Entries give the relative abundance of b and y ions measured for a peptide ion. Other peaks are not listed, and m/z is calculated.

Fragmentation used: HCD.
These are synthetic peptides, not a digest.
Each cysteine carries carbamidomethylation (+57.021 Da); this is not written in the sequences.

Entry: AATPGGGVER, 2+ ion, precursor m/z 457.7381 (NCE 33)
143.081 190 b(2)
175.119 120 y(1)
244.129 110 b(3)
304.162 30 y(2)
336.177 859 y(7) 2+
386.701 70 y(8) 2+
460.251 30 y(4)
517.273 240 y(5)
574.294 699 y(6)
671.347 999 y(7)
772.395 50 y(8)

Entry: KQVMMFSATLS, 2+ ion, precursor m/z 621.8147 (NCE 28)
106.050 208 y(1)
219.134 583 y(2)
257.161 52 b(2)
320.182 52 y(3)
356.229 177 b(3)
426.709 73 b(7) 2+
478.251 42 y(5)
487.270 187 b(4)
512.751 219 b(9) 2+
569.293 42 b(10) 2+
618.310 364 b(5)
765.379 406 b(6)
852.411 270 b(7)
923.448 468 b(8)
1024.495 999 b(9)
1137.579 52 b(10)

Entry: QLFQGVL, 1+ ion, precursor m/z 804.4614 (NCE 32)
132.102 82 y(1)
231.170 72 y(2)
242.150 608 b(2)
288.192 41 y(3)
389.218 999 b(3)
416.250 165 y(4)
517.277 113 b(4)
563.319 93 y(5)
574.298 216 b(5)
673.367 155 b(6)